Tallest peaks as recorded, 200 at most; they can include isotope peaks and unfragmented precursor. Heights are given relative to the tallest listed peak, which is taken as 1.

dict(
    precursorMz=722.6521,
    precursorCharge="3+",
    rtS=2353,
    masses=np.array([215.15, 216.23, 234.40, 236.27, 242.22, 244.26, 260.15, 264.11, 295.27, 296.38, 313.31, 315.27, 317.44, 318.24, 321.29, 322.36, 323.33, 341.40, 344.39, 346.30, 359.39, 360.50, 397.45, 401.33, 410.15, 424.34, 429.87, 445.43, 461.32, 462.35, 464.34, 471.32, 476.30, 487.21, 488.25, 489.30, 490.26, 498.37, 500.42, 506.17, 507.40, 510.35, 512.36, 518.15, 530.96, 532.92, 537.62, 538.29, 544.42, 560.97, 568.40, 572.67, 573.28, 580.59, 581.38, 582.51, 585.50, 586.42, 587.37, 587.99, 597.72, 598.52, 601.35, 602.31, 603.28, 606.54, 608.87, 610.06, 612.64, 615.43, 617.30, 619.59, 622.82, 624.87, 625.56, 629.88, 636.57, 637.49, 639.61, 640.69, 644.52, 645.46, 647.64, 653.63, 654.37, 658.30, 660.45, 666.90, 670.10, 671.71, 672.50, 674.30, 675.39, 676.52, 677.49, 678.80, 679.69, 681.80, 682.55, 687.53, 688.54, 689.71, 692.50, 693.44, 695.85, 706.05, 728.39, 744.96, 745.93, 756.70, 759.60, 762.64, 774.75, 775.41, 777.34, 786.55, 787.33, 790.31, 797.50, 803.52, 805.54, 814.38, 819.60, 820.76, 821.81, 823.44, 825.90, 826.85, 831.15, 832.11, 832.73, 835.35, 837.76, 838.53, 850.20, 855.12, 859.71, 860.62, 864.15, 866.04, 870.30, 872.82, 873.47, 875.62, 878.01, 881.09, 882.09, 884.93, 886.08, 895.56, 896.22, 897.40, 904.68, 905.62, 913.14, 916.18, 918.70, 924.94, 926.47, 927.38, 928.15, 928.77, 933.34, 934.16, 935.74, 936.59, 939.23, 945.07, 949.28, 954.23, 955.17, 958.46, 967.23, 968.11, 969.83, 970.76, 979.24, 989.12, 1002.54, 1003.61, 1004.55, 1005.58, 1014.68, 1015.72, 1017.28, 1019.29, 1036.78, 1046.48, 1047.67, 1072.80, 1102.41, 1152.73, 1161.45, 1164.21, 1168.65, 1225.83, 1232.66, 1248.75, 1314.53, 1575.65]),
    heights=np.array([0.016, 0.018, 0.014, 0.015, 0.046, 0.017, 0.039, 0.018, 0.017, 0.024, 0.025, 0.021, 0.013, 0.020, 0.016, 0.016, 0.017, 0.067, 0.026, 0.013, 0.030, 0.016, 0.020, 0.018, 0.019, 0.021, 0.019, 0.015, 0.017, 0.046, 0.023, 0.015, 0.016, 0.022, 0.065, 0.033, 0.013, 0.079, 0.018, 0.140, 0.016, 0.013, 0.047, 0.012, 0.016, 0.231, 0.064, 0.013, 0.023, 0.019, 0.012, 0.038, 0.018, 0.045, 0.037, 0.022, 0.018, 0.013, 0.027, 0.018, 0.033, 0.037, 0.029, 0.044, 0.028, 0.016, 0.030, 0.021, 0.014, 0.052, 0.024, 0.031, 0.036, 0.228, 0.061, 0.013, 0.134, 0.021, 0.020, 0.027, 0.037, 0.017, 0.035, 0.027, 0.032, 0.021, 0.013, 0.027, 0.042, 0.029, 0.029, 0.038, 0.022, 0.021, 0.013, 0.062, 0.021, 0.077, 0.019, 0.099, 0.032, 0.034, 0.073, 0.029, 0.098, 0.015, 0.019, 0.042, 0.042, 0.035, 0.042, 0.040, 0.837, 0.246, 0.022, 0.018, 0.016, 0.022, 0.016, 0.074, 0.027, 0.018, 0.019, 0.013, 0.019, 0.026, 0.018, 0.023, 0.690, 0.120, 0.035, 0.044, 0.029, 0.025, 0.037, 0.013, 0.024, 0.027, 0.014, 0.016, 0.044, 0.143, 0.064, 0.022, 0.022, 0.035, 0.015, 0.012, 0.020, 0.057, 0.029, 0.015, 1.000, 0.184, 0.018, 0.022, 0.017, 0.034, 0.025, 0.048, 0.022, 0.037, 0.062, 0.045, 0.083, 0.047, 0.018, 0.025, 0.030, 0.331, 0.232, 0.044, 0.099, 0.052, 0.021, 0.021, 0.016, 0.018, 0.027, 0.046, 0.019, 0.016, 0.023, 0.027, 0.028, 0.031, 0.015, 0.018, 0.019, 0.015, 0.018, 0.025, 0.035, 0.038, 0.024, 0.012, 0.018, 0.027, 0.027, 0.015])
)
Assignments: y4 = 512.36, y6 +DY = 790.31, y7 +H = 927.38, y8++ +H = 532.92, y9 +P = 1161.45, y10++ +S = 624.87, y13++ +GEI = 774.75, y14++ +L = 831.15, y15++ +M[+15.9949] = 904.68, y16++ +V = 954.23, y16+++ = 636.57, b2 +[+57.0215]-DS = 260.15, b4 +VM[+15.9949] = 506.17, b16++ = 967.23
What it could be:
1. [+57.0215]-DSVM[+15.9949]LGEISPHHDYYDSK (tentative, 40%)
2. D[+57.0215]SVM[+15.9949]LGEISPHHDYYDSK (speculative, 30%)

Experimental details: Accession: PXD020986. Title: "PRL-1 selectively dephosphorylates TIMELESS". Organism(s): Drosophila melanogaster. tagged TIM or PER with kinases, plus PRL-1 or PRL-1 dsRNA. Recorded for this sample: strain: S2; material: cells, immunoprecipitated gel band. The protease here was trypsin. Fragmentation by CID; spectra measured on LTQ Orbitrap Elite. Fragment tolerance: 0.5 m/z.